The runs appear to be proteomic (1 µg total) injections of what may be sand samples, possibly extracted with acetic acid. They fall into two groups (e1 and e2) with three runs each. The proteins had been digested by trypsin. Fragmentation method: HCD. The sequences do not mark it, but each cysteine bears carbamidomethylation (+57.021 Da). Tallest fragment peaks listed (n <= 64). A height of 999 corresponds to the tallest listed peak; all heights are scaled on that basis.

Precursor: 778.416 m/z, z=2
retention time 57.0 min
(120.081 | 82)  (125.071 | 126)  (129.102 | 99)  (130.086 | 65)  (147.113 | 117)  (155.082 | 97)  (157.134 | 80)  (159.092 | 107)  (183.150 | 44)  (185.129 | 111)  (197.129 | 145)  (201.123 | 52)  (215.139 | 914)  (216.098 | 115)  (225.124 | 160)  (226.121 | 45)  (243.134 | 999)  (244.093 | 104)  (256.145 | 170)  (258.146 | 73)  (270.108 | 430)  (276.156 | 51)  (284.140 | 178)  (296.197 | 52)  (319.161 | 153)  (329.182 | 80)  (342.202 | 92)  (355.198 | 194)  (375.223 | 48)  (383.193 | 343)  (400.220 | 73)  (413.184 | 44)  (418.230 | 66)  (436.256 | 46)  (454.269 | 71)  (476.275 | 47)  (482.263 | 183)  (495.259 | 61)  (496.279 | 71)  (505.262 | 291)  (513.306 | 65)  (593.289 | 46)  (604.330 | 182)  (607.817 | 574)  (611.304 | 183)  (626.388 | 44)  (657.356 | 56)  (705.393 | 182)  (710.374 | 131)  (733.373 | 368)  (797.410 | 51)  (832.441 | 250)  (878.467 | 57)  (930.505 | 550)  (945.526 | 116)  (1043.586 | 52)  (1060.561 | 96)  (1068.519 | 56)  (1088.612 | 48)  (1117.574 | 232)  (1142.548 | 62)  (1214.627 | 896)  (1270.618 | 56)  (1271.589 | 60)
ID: ELVPGDLVEVSVGDK (confidence 99%)
PTMs: none; Calculated mass: 1554.8141 Da; Matched intensity: 68%; Observed mass: 1554.817 Da; Residues the ladder does not order: E1-L2, G13-D14
Fragment matches:
(120.081 | 82) [?]  (125.071 | 126) [?]  (129.102 | 99) [y1-H2O+]  (130.086 | 65) [y1-NH3+]  (147.113 | 117) [y1+]  (155.082 | 97) [internal PG]  (157.134 | 80) [?]  (159.092 | 107) [?]  (183.150 | 44) [?]  (185.129 | 111) [?]  (197.129 | 145) [internal VP]  (201.123 | 52) [?]  (215.139 | 914) [a2+]  (216.098 | 115) [?]  (225.124 | 160) [b2-H2O+]  (226.121 | 45) [?]  (243.134 | 999) [b2+]  (244.093 | 104) [?]  (256.145 | 170) [?]  (258.146 | 73) [?]  (270.108 | 430) [internal PGD]  (276.156 | 51) [?]  (284.140 | 178) [?]  (296.197 | 52) [?]  (319.161 | 153) [y3+]  (329.182 | 80) [?]  (342.202 | 92) [b3+]  (355.198 | 194) [?]  (375.223 | 48) [?]  (383.193 | 343) [internal PGDL]  (400.220 | 73) [y4-H2O+]  (413.184 | 44) [?]  (418.230 | 66) [y4+]  (436.256 | 46) [?]  (454.269 | 71) [?]  (476.275 | 47) [?]  (482.263 | 183) [internal PGDLV]  (495.259 | 61) [?]  (496.279 | 71) [b5+]  (505.262 | 291) [y5+]  (513.306 | 65) [?]  (593.289 | 46) [b6-H2O+]  (604.330 | 182) [y6+]  (607.817 | 574) [y12++]  (611.304 | 183) [b6+]  (626.388 | 44) [?]  (657.356 | 56) [y13++]  (705.393 | 182) [?]  (710.374 | 131) [?]  (733.373 | 368) [y7+]  (797.410 | 51) [?]  (832.441 | 250) [y8+]  (878.467 | 57) [?]  (930.505 | 550) [?]  (945.526 | 116) [y9+]  (1043.586 | 52) [?]  (1060.561 | 96) [y10+]  (1068.519 | 56) [?]  (1088.612 | 48) [?]  (1117.574 | 232) [y11+]  (1142.548 | 62) [?]  (1214.627 | 896) [y12+]  (1270.618 | 56) [?]  (1271.589 | 60) [?]